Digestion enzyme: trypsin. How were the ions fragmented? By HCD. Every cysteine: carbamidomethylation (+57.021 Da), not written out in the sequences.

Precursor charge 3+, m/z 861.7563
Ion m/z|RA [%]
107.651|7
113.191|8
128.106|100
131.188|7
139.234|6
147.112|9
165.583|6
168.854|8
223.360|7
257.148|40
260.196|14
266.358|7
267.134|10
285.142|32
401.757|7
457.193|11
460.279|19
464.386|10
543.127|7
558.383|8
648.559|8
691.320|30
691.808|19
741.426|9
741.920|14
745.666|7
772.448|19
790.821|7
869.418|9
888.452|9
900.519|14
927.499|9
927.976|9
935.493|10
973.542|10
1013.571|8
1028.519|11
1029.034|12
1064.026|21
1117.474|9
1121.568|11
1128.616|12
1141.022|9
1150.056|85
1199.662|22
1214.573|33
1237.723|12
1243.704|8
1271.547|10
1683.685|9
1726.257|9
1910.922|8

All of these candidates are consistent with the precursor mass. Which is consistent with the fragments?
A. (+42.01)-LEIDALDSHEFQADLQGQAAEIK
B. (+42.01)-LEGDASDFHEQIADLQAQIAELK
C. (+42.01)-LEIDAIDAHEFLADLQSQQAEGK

Answer: B ((+42.01)-LEGDASDFHEQIADLQAQIAELK).

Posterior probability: 0.99
Annotation: 147.112 y1; 260.196 y2; 460.279 y4; 772.448 y7; 900.519 y8; 1128.616 y10; 1199.662 y11; 927.499 y16++; 1028.519 y18++; 1064.026 y19++; 1121.568 y20++; 1150.056 y21++; 1214.573 y22++; 285.142 b2; 457.193 b4; 267.134 b2-H2O; 128.106 a1; 257.148 a2